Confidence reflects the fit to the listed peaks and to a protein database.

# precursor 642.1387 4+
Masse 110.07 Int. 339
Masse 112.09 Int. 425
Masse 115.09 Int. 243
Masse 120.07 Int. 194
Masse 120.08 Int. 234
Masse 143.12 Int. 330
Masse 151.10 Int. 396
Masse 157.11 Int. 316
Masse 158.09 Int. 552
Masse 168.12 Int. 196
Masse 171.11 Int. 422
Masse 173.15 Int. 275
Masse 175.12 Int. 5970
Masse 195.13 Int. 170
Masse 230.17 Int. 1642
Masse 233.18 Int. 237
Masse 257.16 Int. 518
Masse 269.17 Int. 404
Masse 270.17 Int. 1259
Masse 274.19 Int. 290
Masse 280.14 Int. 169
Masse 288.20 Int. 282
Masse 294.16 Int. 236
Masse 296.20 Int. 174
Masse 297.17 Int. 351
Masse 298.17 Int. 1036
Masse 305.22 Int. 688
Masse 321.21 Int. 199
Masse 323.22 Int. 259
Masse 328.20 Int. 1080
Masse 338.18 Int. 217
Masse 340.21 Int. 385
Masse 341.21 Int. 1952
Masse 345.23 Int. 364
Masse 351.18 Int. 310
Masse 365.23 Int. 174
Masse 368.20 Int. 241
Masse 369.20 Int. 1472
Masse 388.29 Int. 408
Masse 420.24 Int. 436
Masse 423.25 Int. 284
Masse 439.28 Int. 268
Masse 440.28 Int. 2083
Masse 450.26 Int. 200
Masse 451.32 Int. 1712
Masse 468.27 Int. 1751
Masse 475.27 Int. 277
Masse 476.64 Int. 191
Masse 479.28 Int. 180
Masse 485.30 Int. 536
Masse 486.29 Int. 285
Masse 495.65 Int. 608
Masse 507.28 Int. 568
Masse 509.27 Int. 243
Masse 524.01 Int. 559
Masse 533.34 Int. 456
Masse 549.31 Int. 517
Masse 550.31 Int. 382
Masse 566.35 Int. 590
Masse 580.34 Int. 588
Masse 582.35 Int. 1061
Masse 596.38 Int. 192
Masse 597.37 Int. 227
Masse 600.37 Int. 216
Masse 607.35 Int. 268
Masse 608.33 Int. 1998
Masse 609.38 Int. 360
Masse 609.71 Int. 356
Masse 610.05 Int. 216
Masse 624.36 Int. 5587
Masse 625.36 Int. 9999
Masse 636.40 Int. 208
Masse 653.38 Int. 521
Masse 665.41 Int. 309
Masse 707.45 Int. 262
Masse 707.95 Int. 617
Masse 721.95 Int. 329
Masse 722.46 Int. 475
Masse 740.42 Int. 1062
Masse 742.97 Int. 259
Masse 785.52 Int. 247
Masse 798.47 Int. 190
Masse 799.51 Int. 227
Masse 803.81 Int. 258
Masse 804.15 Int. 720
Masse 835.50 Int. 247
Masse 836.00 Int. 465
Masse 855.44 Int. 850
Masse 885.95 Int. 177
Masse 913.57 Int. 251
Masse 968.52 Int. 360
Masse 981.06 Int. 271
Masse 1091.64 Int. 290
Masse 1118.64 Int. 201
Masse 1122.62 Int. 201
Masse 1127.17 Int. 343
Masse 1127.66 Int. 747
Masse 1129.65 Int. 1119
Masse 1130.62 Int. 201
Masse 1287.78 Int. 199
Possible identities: {"(+304.21)-K(+304.21)K(+304.21)EEGIIDSSDK(+304.21)": 0.90}
PTMs: a TMTpro tag on the N-terminus, a TMTpro tag on K1, a TMTpro tag on K2 and a TMTpro tag on K12; Formula: C88[13C]28H197N19[15N]8O35; Theoretical neutral mass: 2564.5168 Da; Mass error: +3.5 ppm; Share of listed intensity explained: 13%; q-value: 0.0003; Protein's organism: Mus musculus; Precursor neutral mass: 2564.526 Da; Residues the ladder does not order: K1-E4
Explained peaks:
m/z 451.32: y1
m/z 566.35: y2
m/z 653.38: y3
m/z 740.42: y4
m/z 855.44: y5
m/z 968.52: y6
m/z 476.64: b4 3+
m/z 742.97: b5 2+
m/z 495.65: b5 3+
m/z 799.51: b6 2+
m/z 533.34: b6 3+
m/z 913.57: b8 2+
m/z 609.38: b8 3+
m/z 549.31: y2-NH3
m/z 305.22: intact tag

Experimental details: Sample species: Mus musculus. Experimental condition: material: medial prefrontal cortex. Proteolytic enzyme: trypsin. The peptides were measured on Orbitrap Fusion Lumos.